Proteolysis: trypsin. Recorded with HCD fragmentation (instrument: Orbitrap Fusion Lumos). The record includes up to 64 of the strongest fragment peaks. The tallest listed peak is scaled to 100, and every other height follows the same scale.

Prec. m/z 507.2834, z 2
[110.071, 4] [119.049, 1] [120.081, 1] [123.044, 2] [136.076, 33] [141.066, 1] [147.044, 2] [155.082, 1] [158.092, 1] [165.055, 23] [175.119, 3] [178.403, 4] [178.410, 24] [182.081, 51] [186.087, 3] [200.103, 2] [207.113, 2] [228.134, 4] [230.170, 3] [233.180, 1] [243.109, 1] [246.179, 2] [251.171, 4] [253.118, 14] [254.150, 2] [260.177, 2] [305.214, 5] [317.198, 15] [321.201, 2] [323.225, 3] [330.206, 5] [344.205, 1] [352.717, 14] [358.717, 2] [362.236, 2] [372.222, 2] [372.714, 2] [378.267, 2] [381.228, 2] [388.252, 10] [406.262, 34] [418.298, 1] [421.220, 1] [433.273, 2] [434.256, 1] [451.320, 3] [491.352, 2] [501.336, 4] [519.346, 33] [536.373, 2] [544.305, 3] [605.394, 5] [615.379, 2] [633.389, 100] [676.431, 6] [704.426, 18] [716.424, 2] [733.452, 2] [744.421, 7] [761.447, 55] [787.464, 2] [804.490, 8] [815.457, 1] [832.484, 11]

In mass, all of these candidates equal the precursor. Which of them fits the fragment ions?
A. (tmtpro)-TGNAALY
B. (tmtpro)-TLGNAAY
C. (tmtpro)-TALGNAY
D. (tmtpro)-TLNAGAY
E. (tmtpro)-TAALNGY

Answer D: (tmtpro)-TLNAGAY. Totals of matched b and y ions: 3 for A, 6 for B, 5 for C, 8 for D and 3 for E.

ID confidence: confident
Ions assigned: {"136.076": "imm. Y", "158.092": "internal-NA-CO", "182.081": "y1+", "186.087": "internal-NA", "200.103": "internal-AGA", "228.134": "internal-LN", "243.109": "internal-NAG", "253.118": "y2+", "305.214": "tag ion", "378.267": "a1+", "406.262": "b1+", "491.352": "a2+", "501.336": "b2-H2O+", "519.346": "b2+", "605.394": "a3+", "615.379": "b3-H2O+", "633.389": "b3+", "676.431": "a4+", "704.426": "b4+", "733.452": "a5+", "744.421": "b5-NH3+", "761.447": "b5+", "804.490": "a6+", "815.457": "b6-NH3+", "832.484": "b6+"}